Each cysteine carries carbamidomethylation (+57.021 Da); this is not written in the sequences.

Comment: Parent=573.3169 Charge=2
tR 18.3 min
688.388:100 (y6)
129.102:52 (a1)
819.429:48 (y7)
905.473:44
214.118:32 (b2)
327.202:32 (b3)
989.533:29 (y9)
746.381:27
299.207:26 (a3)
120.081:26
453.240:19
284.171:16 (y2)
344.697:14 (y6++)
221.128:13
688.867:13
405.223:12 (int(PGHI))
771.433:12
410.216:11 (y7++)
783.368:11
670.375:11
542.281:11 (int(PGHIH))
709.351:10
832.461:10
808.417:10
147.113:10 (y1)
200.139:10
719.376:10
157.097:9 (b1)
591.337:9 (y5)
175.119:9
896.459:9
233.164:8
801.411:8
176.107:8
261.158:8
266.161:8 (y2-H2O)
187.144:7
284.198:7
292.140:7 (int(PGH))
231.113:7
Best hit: (+43.01)-IGIMPGHIHK
Confidence in the match: 99%
Mods: carbamylation on the N-terminus | Molecular formula: C51H84N16O12S | Mass error: +1.5 ppm | Matched intensity: 59% | Source protein: Succinate--CoA ligase [ADP/GDP-forming] subunit alpha, mitochondrial (SUCLG1, P53597) | Protein positions: 183-192 | Species: Homo sapiens

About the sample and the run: Organism: Homo sapiens. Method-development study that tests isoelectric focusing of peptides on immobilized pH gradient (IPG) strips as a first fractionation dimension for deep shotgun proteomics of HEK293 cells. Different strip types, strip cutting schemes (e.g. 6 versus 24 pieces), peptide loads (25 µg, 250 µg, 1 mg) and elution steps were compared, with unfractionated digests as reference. enzyme=trypsin. Fragmented by HCD.